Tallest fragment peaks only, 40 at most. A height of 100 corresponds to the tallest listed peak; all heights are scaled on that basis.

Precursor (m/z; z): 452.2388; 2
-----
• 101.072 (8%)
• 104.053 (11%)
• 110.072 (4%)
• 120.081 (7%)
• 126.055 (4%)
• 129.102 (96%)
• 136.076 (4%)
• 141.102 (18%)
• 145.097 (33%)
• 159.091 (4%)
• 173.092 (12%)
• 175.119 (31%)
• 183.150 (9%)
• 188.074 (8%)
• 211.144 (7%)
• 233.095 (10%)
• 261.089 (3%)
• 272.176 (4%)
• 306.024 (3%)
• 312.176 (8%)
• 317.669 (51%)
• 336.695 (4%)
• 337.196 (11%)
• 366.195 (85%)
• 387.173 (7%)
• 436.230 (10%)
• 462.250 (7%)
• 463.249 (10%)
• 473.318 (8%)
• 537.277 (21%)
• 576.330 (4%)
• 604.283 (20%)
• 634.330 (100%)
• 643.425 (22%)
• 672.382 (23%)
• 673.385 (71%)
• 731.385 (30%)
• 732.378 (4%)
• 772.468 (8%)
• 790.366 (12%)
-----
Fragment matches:
175.12,y1
436.23,y3
537.28,y4
634.33,y5
317.67,y5++
731.39,y6
366.20,y6++
173.09,b2
145.10,a2
120.08,immonium F
Candidate: TAPPTFNR 99%
Modified residues: none; Molecular formula: C40H62N12O12; Intensity explained: 48%; Cleavages seen: 5 of 7; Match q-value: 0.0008; Protein's organism: Homo sapiens; Precursor neutral mass: 902.463 Da; Order taken from the database: T1-A2, F6-N7

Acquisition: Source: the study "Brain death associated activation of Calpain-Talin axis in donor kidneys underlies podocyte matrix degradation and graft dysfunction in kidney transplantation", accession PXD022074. The sample is from Homo sapiens. The sample: run type: fraction series; material: kidney cortex biopsy, pooled; fraction: gel slice 08. Proteolysis: trypsin. Measurements were performed with Q Exactive HF as the instrument.